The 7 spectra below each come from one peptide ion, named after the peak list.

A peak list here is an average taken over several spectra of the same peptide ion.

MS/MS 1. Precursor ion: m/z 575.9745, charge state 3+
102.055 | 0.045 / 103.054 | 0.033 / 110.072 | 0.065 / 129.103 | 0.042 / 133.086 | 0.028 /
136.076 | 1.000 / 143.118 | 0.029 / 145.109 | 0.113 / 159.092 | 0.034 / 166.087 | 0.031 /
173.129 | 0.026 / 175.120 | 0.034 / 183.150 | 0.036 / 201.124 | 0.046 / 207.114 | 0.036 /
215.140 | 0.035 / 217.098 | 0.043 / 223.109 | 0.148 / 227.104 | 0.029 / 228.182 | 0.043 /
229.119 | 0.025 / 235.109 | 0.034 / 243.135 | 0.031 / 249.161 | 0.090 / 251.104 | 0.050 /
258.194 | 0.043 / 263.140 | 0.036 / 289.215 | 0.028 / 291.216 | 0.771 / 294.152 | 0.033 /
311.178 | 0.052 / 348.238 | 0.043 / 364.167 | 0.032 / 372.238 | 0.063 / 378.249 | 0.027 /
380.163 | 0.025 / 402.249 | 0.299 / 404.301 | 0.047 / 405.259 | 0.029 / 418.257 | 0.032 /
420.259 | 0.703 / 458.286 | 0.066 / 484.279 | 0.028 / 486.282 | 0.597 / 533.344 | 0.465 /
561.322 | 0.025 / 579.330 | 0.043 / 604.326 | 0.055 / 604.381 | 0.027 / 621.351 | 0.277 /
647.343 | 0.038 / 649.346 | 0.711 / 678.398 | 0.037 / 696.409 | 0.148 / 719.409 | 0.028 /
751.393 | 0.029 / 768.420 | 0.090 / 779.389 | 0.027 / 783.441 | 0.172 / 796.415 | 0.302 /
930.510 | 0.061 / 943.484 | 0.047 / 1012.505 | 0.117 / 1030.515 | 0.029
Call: [iTRAQ4plex]-LNNYFFSYIEK[iTRAQ4plex] (prob. 0.99)
Matched peaks:
102.055 | 0.045 "imm. E" / 103.054 | 0.033 "unassigned" / 110.072 | 0.065 "unassigned" / 129.103 | 0.042 "unassigned" / 133.086 | 0.028 "unassigned" /
136.076 | 1.000 "imm. Y" / 143.118 | 0.029 "unassigned" / 145.109 | 0.113 "intact tag" / 159.092 | 0.034 "unassigned" / 166.087 | 0.031 "unassigned" /
173.129 | 0.026 "unassigned" / 175.120 | 0.034 "unassigned" / 183.150 | 0.036 "unassigned" / 201.124 | 0.046 "unassigned" / 207.114 | 0.036 "FS-28 internal" /
215.140 | 0.035 "IE-28 internal" / 217.098 | 0.043 "FS-18 internal" / 223.109 | 0.148 "SY-28 internal" / 227.104 | 0.029 "unassigned" / 228.182 | 0.043 "unassigned" /
229.119 | 0.025 "unassigned" / 235.109 | 0.034 "FS internal" / 243.135 | 0.031 "IE internal" / 249.161 | 0.090 "unassigned" / 251.104 | 0.050 "SY internal" /
258.194 | 0.043 "b1" / 263.140 | 0.036 "unassigned" / 289.215 | 0.028 "unassigned" / 291.216 | 0.771 "y1" / 294.152 | 0.033 "unassigned" /
311.178 | 0.052 "unassigned" / 348.238 | 0.043 "unassigned" / 364.167 | 0.032 "unassigned" / 372.238 | 0.063 "b2" / 378.249 | 0.027 "unassigned" /
380.163 | 0.025 "unassigned" / 402.249 | 0.299 "y2-18" / 404.301 | 0.047 "unassigned" / 405.259 | 0.029 "unassigned" / 418.257 | 0.032 "unassigned" /
420.259 | 0.703 "y2" / 458.286 | 0.066 "a3" / 484.279 | 0.028 "unassigned" / 486.282 | 0.597 "b3" / 533.344 | 0.465 "y3" /
561.322 | 0.025 "unassigned" / 579.330 | 0.043 "unassigned" / 604.326 | 0.055 "unassigned" / 604.381 | 0.027 "unassigned" / 621.351 | 0.277 "a4" /
647.343 | 0.038 "unassigned" / 649.346 | 0.711 "b4" / 678.398 | 0.037 "y4-18" / 696.409 | 0.148 "y4" / 719.409 | 0.028 "unassigned" /
751.393 | 0.029 "unassigned" / 768.420 | 0.090 "a5" / 779.389 | 0.027 "b5-17" / 783.441 | 0.172 "y5" / 796.415 | 0.302 "b5" /
930.510 | 0.061 "y6" / 943.484 | 0.047 "b6" / 1012.505 | 0.117 "b7-18" / 1030.515 | 0.029 "b7"

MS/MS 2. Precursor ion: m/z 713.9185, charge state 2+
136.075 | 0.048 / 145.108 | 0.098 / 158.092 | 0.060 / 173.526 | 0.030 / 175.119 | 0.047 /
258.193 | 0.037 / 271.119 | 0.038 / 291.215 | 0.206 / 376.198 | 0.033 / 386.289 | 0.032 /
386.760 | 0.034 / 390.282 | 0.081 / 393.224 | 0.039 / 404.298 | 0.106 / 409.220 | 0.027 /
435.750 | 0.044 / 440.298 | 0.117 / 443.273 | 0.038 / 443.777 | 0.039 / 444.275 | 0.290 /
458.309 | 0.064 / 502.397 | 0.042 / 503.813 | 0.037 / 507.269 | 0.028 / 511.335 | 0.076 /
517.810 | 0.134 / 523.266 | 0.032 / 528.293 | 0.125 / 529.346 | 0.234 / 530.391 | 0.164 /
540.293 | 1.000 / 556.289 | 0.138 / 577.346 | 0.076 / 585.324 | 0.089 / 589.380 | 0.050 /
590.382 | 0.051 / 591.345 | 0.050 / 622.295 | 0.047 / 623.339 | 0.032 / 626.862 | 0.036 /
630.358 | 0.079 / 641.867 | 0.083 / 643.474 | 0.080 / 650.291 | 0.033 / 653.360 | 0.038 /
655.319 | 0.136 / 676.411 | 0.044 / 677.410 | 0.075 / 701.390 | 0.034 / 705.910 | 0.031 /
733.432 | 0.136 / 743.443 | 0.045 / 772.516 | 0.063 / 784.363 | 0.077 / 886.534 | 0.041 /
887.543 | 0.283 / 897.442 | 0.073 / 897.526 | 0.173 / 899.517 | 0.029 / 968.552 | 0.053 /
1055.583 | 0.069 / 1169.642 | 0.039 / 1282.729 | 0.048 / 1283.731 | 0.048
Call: [iTRAQ4plex]-LK[iTRAQ4plex]LEDFFAR (prob. 0.99)
Matched peaks:
136.075 | 0.048 "unassigned" / 145.108 | 0.098 "intact tag" / 158.092 | 0.060 "y1-17" / 173.526 | 0.030 "unassigned" / 175.119 | 0.047 "y1" /
258.193 | 0.037 "b1" / 271.119 | 0.038 "unassigned" / 291.215 | 0.206 "unassigned" / 376.198 | 0.033 "y3-17" / 386.289 | 0.032 "K[iTRAQ4plex]L internal" /
386.760 | 0.034 "b4^2+" / 390.282 | 0.081 "unassigned" / 393.224 | 0.039 "y3" / 404.298 | 0.106 "unassigned" / 409.220 | 0.027 "unassigned" /
435.750 | 0.044 "unassigned" / 440.298 | 0.117 "unassigned" / 443.273 | 0.038 "unassigned" / 443.777 | 0.039 "unassigned" / 444.275 | 0.290 "b5^2+" /
458.309 | 0.064 "unassigned" / 502.397 | 0.042 "a2" / 503.813 | 0.037 "unassigned" / 507.269 | 0.028 "unassigned" / 511.335 | 0.076 "unassigned" /
517.810 | 0.134 "b6^2+" / 523.266 | 0.032 "y4-17" / 528.293 | 0.125 "unassigned" / 529.346 | 0.234 "unassigned" / 530.391 | 0.164 "b2" /
540.293 | 1.000 "y4" / 556.289 | 0.138 "unassigned" / 577.346 | 0.076 "unassigned" / 585.324 | 0.089 "y8^2+" / 589.380 | 0.050 "unassigned" /
590.382 | 0.051 "unassigned" / 591.345 | 0.050 "b7^2+" / 622.295 | 0.047 "unassigned" / 623.339 | 0.032 "unassigned" / 626.862 | 0.036 "b8^2+" /
630.358 | 0.079 "K[iTRAQ4plex]LED internal" / 641.867 | 0.083 "unassigned" / 643.474 | 0.080 "b3" / 650.291 | 0.033 "unassigned" / 653.360 | 0.038 "unassigned" /
655.319 | 0.136 "y5" / 676.411 | 0.044 "unassigned" / 677.410 | 0.075 "unassigned" / 701.390 | 0.034 "unassigned" / 705.910 | 0.031 "unassigned" /
733.432 | 0.136 "unassigned" / 743.443 | 0.045 "unassigned" / 772.516 | 0.063 "b4" / 784.363 | 0.077 "y6" / 886.534 | 0.041 "unassigned" /
887.543 | 0.283 "b5" / 897.442 | 0.073 "y7" / 897.526 | 0.173 "unassigned" / 899.517 | 0.029 "unassigned" / 968.552 | 0.053 "unassigned" /
1055.583 | 0.069 "unassigned" / 1169.642 | 0.039 "y8" / 1282.729 | 0.048 "unassigned" / 1283.731 | 0.048 "unassigned"

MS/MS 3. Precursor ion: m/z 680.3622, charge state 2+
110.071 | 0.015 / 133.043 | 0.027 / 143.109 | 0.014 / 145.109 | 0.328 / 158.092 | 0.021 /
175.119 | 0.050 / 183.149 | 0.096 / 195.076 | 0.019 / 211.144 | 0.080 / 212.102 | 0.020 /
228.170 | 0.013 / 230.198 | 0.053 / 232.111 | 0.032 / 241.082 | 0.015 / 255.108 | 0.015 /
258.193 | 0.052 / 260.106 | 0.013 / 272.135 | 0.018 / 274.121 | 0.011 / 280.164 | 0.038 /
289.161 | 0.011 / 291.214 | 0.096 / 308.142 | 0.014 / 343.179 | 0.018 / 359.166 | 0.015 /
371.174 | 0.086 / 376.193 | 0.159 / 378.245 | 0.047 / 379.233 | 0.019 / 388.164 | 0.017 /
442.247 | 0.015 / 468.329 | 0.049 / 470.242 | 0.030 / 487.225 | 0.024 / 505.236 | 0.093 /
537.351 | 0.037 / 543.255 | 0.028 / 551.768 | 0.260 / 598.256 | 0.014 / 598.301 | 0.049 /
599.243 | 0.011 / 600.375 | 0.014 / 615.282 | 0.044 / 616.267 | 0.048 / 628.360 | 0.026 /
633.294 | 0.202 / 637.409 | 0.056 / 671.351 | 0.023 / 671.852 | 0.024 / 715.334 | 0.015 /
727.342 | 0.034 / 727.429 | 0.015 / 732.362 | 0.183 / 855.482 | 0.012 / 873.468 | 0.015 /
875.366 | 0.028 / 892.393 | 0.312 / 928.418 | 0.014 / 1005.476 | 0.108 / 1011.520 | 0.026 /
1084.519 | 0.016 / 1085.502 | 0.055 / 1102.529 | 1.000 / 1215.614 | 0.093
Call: [iTRAQ4plex]-IPLC[Carbamidomethyl]VQESNR (prob. 0.99)
Matched peaks:
110.071 | 0.015 "unassigned" / 133.043 | 0.027 "imm. C(cam)" / 143.109 | 0.014 "unassigned" / 145.109 | 0.328 "intact tag" / 158.092 | 0.021 "y1-17" /
175.119 | 0.050 "y1" / 183.149 | 0.096 "PL-28 internal" / 195.076 | 0.019 "unassigned" / 211.144 | 0.080 "PL internal" / 212.102 | 0.020 "unassigned" /
228.170 | 0.013 "unassigned" / 230.198 | 0.053 "a1" / 232.111 | 0.032 "C[Carbamidomethyl]V-28 internal" / 241.082 | 0.015 "unassigned" / 255.108 | 0.015 "unassigned" /
258.193 | 0.052 "b1" / 260.106 | 0.013 "C[Carbamidomethyl]V internal" / 272.135 | 0.018 "y2-17" / 274.121 | 0.011 "LC[Carbamidomethyl] internal" / 280.164 | 0.038 "unassigned" /
289.161 | 0.011 "y2" / 291.214 | 0.096 "unassigned" / 308.142 | 0.014 "y5-18^2+" / 343.179 | 0.018 "unassigned" / 359.166 | 0.015 "y3-17" /
371.174 | 0.086 "PLC[Carbamidomethyl] internal" / 376.193 | 0.159 "y3" / 378.245 | 0.047 "unassigned" / 379.233 | 0.019 "unassigned" / 388.164 | 0.017 "C[Carbamidomethyl]VQ internal" /
442.247 | 0.015 "unassigned" / 468.329 | 0.049 "b3" / 470.242 | 0.030 "PLC[Carbamidomethyl]V internal" / 487.225 | 0.024 "y4-18" / 505.236 | 0.093 "y4" /
537.351 | 0.037 "unassigned" / 543.255 | 0.028 "y9-17^2+" / 551.768 | 0.260 "y9^2+" / 598.256 | 0.014 "unassigned" / 598.301 | 0.049 "PLC[Carbamidomethyl]VQ internal" /
599.243 | 0.011 "unassigned" / 600.375 | 0.014 "unassigned" / 615.282 | 0.044 "y5-18" / 616.267 | 0.048 "y5-17" / 628.360 | 0.026 "b4" /
633.294 | 0.202 "y5" / 637.409 | 0.056 "unassigned" / 671.351 | 0.023 "p-18^2+" / 671.852 | 0.024 "p-17^2+" / 715.334 | 0.015 "y6-17" /
727.342 | 0.034 "PLC[Carbamidomethyl]VQE internal" / 727.429 | 0.015 "b5" / 732.362 | 0.183 "y6" / 855.482 | 0.012 "b6" / 873.468 | 0.015 "unassigned" /
875.366 | 0.028 "y7-17" / 892.393 | 0.312 "y7" / 928.418 | 0.014 "unassigned" / 1005.476 | 0.108 "y8" / 1011.520 | 0.026 "unassigned" /
1084.519 | 0.016 "y9-18" / 1085.502 | 0.055 "y9-17" / 1102.529 | 1.000 "y9" / 1215.614 | 0.093 "unassigned"

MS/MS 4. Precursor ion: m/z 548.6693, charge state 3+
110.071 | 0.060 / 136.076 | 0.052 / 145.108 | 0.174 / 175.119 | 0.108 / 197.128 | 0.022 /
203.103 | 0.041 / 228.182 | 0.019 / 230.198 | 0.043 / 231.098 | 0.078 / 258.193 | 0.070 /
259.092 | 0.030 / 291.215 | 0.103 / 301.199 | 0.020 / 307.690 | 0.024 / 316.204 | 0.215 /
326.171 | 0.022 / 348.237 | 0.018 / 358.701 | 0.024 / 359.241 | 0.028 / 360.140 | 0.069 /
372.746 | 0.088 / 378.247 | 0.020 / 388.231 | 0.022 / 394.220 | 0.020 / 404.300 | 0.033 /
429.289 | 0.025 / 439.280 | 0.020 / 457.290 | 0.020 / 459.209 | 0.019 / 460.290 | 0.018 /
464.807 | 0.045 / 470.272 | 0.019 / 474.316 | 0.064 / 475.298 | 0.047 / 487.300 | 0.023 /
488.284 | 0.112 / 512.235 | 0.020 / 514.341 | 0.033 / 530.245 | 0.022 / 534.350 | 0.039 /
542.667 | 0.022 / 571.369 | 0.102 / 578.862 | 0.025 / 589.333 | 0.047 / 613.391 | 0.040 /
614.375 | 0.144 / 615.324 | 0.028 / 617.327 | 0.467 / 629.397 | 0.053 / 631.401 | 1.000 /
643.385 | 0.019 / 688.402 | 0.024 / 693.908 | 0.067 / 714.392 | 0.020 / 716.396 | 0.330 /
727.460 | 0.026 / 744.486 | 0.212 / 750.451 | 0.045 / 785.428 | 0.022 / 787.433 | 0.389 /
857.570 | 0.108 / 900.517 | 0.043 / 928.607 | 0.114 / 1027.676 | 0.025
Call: [iTRAQ4plex]-ITEEVAIIPSK[iTRAQ4plex]R (prob. 0.99)
Matched peaks:
110.071 | 0.060 "unassigned" / 136.076 | 0.052 "unassigned" / 145.108 | 0.174 "intact tag" / 175.119 | 0.108 "y1" / 197.128 | 0.022 "unassigned" /
203.103 | 0.041 "TE-28 internal" / 228.182 | 0.019 "unassigned" / 230.198 | 0.043 "a1" / 231.098 | 0.078 "TE internal" / 258.193 | 0.070 "b1" /
259.092 | 0.030 "EE internal" / 291.215 | 0.103 "unassigned" / 301.199 | 0.020 "unassigned" / 307.690 | 0.024 "y4-17^2+" / 316.204 | 0.215 "y4^2+" /
326.171 | 0.022 "unassigned" / 348.237 | 0.018 "unassigned" / 358.701 | 0.024 "unassigned" / 359.241 | 0.028 "b2" / 360.140 | 0.069 "TEE internal" /
372.746 | 0.088 "y5^2+" / 378.247 | 0.020 "unassigned" / 388.231 | 0.022 "unassigned" / 394.220 | 0.020 "unassigned" / 404.300 | 0.033 "unassigned" /
429.289 | 0.025 "y6^2+" / 439.280 | 0.020 "PSK[iTRAQ4plex]-18 internal" / 457.290 | 0.020 "PSK[iTRAQ4plex] internal" / 459.209 | 0.019 "TEEV internal" / 460.290 | 0.018 "a3" /
464.807 | 0.045 "y7^2+" / 470.272 | 0.019 "b3-18" / 474.316 | 0.064 "unassigned" / 475.298 | 0.047 "unassigned" / 487.300 | 0.023 "unassigned" /
488.284 | 0.112 "b3" / 512.235 | 0.020 "unassigned" / 514.341 | 0.033 "y8^2+" / 530.245 | 0.022 "unassigned" / 534.350 | 0.039 "y3" /
542.667 | 0.022 "p-18^3+" / 571.369 | 0.102 "unassigned" / 578.862 | 0.025 "y9^2+" / 589.333 | 0.047 "a4" / 613.391 | 0.040 "y4-18" /
614.375 | 0.144 "y4-17" / 615.324 | 0.028 "unassigned" / 617.327 | 0.467 "b4" / 629.397 | 0.053 "unassigned" / 631.401 | 1.000 "y4" /
643.385 | 0.019 "y10^2+" / 688.402 | 0.024 "a5" / 693.908 | 0.067 "y11^2+" / 714.392 | 0.020 "unassigned" / 716.396 | 0.330 "b5" /
727.460 | 0.026 "y5-17" / 744.486 | 0.212 "y5" / 750.451 | 0.045 "unassigned" / 785.428 | 0.022 "unassigned" / 787.433 | 0.389 "b6" /
857.570 | 0.108 "y6" / 900.517 | 0.043 "b7" / 928.607 | 0.114 "y7" / 1027.676 | 0.025 "y8"

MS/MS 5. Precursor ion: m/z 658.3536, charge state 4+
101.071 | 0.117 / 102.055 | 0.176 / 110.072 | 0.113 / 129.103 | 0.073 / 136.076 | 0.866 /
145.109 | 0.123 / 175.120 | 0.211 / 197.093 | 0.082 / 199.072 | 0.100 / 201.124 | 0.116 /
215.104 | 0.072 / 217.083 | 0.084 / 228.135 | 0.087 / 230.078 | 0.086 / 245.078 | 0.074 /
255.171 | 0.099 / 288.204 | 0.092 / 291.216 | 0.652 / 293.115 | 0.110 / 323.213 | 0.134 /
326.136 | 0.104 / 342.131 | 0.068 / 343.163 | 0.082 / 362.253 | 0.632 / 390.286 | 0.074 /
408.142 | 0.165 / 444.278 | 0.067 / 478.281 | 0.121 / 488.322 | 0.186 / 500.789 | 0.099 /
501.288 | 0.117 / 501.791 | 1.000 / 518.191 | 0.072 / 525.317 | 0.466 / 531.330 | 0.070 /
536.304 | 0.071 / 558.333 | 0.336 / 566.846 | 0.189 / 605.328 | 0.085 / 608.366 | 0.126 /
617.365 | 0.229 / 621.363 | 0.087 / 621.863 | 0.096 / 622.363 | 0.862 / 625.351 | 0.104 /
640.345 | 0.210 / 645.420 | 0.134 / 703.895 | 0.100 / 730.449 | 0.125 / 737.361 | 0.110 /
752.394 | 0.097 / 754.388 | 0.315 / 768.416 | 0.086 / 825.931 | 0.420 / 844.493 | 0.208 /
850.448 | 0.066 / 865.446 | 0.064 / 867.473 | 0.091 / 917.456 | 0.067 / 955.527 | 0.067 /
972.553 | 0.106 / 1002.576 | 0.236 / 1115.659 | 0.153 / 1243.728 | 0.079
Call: [iTRAQ4plex]-LK[iTRAQ4plex]DIEDIQYEDILNDYAK[iTRAQ4plex] (prob. 0.99)
Matched peaks:
101.071 | 0.117 "imm. Q" / 102.055 | 0.176 "imm. E" / 110.072 | 0.113 "unassigned" / 129.103 | 0.073 "unassigned" / 136.076 | 0.866 "imm. Y" /
145.109 | 0.123 "intact tag" / 175.120 | 0.211 "unassigned" / 197.093 | 0.082 "unassigned" / 199.072 | 0.100 "unassigned" / 201.124 | 0.116 "unassigned" /
215.104 | 0.072 "unassigned" / 217.083 | 0.084 "ED-28 internal" / 228.135 | 0.087 "LN internal" / 230.078 | 0.086 "ND internal" / 245.078 | 0.074 "ED internal" /
255.171 | 0.099 "unassigned" / 288.204 | 0.092 "unassigned" / 291.216 | 0.652 "y1" / 293.115 | 0.110 "YE internal" / 323.213 | 0.134 "b3^2+" /
326.136 | 0.104 "unassigned" / 342.131 | 0.068 "unassigned" / 343.163 | 0.082 "LND internal" / 362.253 | 0.632 "y2" / 390.286 | 0.074 "unassigned" /
408.142 | 0.165 "YED internal" / 444.278 | 0.067 "b5^2+" / 478.281 | 0.121 "unassigned" / 488.322 | 0.186 "unassigned" / 500.789 | 0.099 "unassigned" /
501.288 | 0.117 "unassigned" / 501.791 | 1.000 "b6^2+" / 518.191 | 0.072 "unassigned" / 525.317 | 0.466 "y3" / 531.330 | 0.070 "unassigned" /
536.304 | 0.071 "unassigned" / 558.333 | 0.336 "b7^2+" / 566.846 | 0.189 "unassigned" / 605.328 | 0.085 "unassigned" / 608.366 | 0.126 "unassigned" /
617.365 | 0.229 "unassigned" / 621.363 | 0.087 "unassigned" / 621.863 | 0.096 "unassigned" / 622.363 | 0.862 "b8^2+" / 625.351 | 0.104 "unassigned" /
640.345 | 0.210 "y4" / 645.420 | 0.134 "b3" / 703.895 | 0.100 "b9^2+" / 730.449 | 0.125 "unassigned" / 737.361 | 0.110 "y5-17" /
752.394 | 0.097 "unassigned" / 754.388 | 0.315 "y5" / 768.416 | 0.086 "b10^2+" / 825.931 | 0.420 "b11^2+" / 844.493 | 0.208 "unassigned" /
850.448 | 0.066 "y6-17" / 865.446 | 0.064 "unassigned" / 867.473 | 0.091 "y6" / 917.456 | 0.067 "unassigned" / 955.527 | 0.067 "unassigned" /
972.553 | 0.106 "unassigned" / 1002.576 | 0.236 "b6" / 1115.659 | 0.153 "b7" / 1243.728 | 0.079 "b8"

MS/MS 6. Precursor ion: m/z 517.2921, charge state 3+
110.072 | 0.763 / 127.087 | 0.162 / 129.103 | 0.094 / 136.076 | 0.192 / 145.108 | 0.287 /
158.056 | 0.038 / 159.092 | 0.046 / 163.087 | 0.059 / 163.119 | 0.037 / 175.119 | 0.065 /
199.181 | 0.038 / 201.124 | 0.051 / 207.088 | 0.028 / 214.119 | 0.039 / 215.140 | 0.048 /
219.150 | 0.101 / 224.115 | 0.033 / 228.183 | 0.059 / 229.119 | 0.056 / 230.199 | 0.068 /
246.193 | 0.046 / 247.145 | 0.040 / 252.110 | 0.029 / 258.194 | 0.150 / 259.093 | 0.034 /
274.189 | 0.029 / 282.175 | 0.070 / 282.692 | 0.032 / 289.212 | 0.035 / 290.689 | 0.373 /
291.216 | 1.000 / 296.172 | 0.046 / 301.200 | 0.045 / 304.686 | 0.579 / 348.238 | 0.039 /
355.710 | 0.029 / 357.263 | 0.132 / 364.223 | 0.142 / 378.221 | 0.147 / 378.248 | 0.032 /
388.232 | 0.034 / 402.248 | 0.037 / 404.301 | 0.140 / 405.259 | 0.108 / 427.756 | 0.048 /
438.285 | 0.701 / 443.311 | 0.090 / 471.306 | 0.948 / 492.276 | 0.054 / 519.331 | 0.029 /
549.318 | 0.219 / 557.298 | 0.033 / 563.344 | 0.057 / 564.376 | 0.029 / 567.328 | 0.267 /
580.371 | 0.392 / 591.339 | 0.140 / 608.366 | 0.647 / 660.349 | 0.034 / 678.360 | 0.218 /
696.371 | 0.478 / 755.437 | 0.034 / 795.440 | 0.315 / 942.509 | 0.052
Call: [iTRAQ4plex]-LVNHFVEEFK[iTRAQ4plex] (prob. 0.99)
Matched peaks:
110.072 | 0.763 "imm. H" / 127.087 | 0.162 "unassigned" / 129.103 | 0.094 "unassigned" / 136.076 | 0.192 "unassigned" / 145.108 | 0.287 "intact tag" /
158.056 | 0.038 "unassigned" / 159.092 | 0.046 "unassigned" / 163.087 | 0.059 "unassigned" / 163.119 | 0.037 "unassigned" / 175.119 | 0.065 "unassigned" /
199.181 | 0.038 "unassigned" / 201.124 | 0.051 "VE-28 internal" / 207.088 | 0.028 "unassigned" / 214.119 | 0.039 "VN internal" / 215.140 | 0.048 "unassigned" /
219.150 | 0.101 "FV-28 internal" / 224.115 | 0.033 "NH-28 internal" / 228.183 | 0.059 "unassigned" / 229.119 | 0.056 "VE internal" / 230.199 | 0.068 "a1" /
246.193 | 0.046 "unassigned" / 247.145 | 0.040 "FV internal" / 252.110 | 0.029 "NH internal" / 258.194 | 0.150 "b1" / 259.093 | 0.034 "EE internal" /
274.189 | 0.029 "y1-17" / 282.175 | 0.070 "unassigned" / 282.692 | 0.032 "unassigned" / 289.212 | 0.035 "unassigned" / 290.689 | 0.373 "unassigned" /
291.216 | 1.000 "y1" / 296.172 | 0.046 "b4-17^2+" / 301.200 | 0.045 "unassigned" / 304.686 | 0.579 "b4^2+" / 348.238 | 0.039 "unassigned" /
355.710 | 0.029 "unassigned" / 357.263 | 0.132 "b2" / 364.223 | 0.142 "unassigned" / 378.221 | 0.147 "b5^2+" / 378.248 | 0.032 "unassigned" /
388.232 | 0.034 "unassigned" / 402.248 | 0.037 "unassigned" / 404.301 | 0.140 "unassigned" / 405.259 | 0.108 "unassigned" / 427.756 | 0.048 "b6^2+" /
438.285 | 0.701 "y2" / 443.311 | 0.090 "a3" / 471.306 | 0.948 "b3" / 492.276 | 0.054 "b7^2+" / 519.331 | 0.029 "unassigned" /
549.318 | 0.219 "y3-18" / 557.298 | 0.033 "unassigned" / 563.344 | 0.057 "unassigned" / 564.376 | 0.029 "unassigned" / 567.328 | 0.267 "y3" /
580.371 | 0.392 "a4" / 591.339 | 0.140 "b4-17" / 608.366 | 0.647 "b4" / 660.349 | 0.034 "unassigned" / 678.360 | 0.218 "y4-18" /
696.371 | 0.478 "y4" / 755.437 | 0.034 "b5" / 795.440 | 0.315 "y5" / 942.509 | 0.052 "y6"

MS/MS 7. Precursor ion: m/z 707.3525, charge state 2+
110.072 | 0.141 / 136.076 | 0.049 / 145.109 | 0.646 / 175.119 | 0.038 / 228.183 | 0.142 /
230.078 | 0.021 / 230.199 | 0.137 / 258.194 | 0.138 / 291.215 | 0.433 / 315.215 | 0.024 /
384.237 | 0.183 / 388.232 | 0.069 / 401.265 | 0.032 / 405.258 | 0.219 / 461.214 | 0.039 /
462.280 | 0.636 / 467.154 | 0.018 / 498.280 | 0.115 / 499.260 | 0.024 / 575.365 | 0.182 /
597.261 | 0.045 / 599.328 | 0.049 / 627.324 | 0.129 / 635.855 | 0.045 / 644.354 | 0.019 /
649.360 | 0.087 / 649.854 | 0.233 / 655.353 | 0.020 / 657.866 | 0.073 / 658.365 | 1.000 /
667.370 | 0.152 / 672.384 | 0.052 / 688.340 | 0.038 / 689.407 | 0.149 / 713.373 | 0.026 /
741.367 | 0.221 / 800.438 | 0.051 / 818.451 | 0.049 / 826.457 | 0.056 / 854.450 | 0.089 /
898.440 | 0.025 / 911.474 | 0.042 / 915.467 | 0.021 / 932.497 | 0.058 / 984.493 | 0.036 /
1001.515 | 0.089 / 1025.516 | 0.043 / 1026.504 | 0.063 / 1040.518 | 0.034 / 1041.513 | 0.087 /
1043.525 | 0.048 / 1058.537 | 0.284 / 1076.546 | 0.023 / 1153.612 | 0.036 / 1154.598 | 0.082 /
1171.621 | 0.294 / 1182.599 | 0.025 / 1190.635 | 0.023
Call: [iTRAQ4plex]-IGS[Phospho]NENIGNK[iTRAQ4plex] (prob. 0.99)
Matched peaks:
110.072 | 0.141 "unassigned" / 136.076 | 0.049 "unassigned" / 145.109 | 0.646 "intact tag" / 175.119 | 0.038 "unassigned" / 228.183 | 0.142 "unassigned" /
230.078 | 0.021 "unassigned" / 230.199 | 0.137 "a1" / 258.194 | 0.138 "b1" / 291.215 | 0.433 "y1" / 315.215 | 0.024 "b2" /
384.237 | 0.183 "b3-98" / 388.232 | 0.069 "y2-17" / 401.265 | 0.032 "unassigned" / 405.258 | 0.219 "y2" / 461.214 | 0.039 "unassigned" /
462.280 | 0.636 "y3" / 467.154 | 0.018 "unassigned" / 498.280 | 0.115 "b4-98" / 499.260 | 0.024 "unassigned" / 575.365 | 0.182 "y4" /
597.261 | 0.045 "unassigned" / 599.328 | 0.049 "unassigned" / 627.324 | 0.129 "b5-98" / 635.855 | 0.045 "unassigned" / 644.354 | 0.019 "unassigned" /
649.360 | 0.087 "unassigned" / 649.854 | 0.233 "unassigned" / 655.353 | 0.020 "unassigned" / 657.866 | 0.073 "unassigned" / 658.365 | 1.000 "p-98^2+" /
667.370 | 0.152 "unassigned" / 672.384 | 0.052 "y5-17" / 688.340 | 0.038 "unassigned" / 689.407 | 0.149 "y5" / 713.373 | 0.026 "unassigned" /
741.367 | 0.221 "b6-98" / 800.438 | 0.051 "y6-18" / 818.451 | 0.049 "y6" / 826.457 | 0.056 "unassigned" / 854.450 | 0.089 "b7-98" /
898.440 | 0.025 "unassigned" / 911.474 | 0.042 "b8-98" / 915.467 | 0.021 "y7-17" / 932.497 | 0.058 "y7" / 984.493 | 0.036 "unassigned" /
1001.515 | 0.089 "y8-98" / 1025.516 | 0.043 "b9-98" / 1026.504 | 0.063 "unassigned" / 1040.518 | 0.034 "unassigned" / 1041.513 | 0.087 "unassigned" /
1043.525 | 0.048 "unassigned" / 1058.537 | 0.284 "y9-98" / 1076.546 | 0.023 "unassigned" / 1153.612 | 0.036 "unassigned" / 1154.598 | 0.082 "unassigned" /
1171.621 | 0.294 "unassigned" / 1182.599 | 0.025 "unassigned" / 1190.635 | 0.023 "unassigned"

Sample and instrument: Species of origin: Plasmodium falciparum. Fragmentation: HCD.